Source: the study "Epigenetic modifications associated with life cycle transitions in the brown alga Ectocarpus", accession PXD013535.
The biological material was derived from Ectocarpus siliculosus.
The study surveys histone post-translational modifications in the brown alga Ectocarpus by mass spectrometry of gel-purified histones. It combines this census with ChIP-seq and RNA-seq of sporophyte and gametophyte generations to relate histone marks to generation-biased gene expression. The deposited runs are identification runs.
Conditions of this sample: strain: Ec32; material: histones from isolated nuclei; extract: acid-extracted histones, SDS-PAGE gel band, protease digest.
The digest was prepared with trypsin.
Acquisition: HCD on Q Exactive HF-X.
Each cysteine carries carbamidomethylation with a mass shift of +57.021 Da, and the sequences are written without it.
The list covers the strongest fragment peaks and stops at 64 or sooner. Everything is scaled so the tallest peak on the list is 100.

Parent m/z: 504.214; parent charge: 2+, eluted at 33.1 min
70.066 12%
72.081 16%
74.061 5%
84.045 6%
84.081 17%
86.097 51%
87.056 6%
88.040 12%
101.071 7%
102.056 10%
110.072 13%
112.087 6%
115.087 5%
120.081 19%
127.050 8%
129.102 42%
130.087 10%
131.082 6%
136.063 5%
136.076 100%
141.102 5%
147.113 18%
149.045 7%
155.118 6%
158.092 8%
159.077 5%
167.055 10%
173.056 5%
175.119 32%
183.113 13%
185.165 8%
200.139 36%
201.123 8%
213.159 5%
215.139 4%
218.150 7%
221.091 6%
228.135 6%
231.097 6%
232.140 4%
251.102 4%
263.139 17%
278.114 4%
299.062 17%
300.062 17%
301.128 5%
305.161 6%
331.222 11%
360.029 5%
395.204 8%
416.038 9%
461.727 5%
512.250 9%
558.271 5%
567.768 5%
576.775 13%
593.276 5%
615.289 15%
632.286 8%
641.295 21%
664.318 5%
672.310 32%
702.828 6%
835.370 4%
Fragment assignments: y1+ +R 175.12, y2+ +G 232.14, y3+ +Y 395.20, y4+ +Y 558.27, y5+ +G 615.29, y6+ +G 672.31, y7+ +Y 835.37, b2+ +GD 173.06, y1-NH3+ 158.09, int. YGG 278.11, D immonium 88.04, R-NH3 immonium 112.09, Y immonium 136.08
Proposed sequence: GDYGGYYGR (99%)
Modified residues: none; Matched intensity: 30%; Protein match: WW domain-containing protein (Esi_0028_0024, D8LJY1); Position in protein: 496-504; Protein's organism: Ectocarpus siliculosus; Precursor neutral mass: 1006.413 Da; Residues whose order the peaks leave open: G1-D2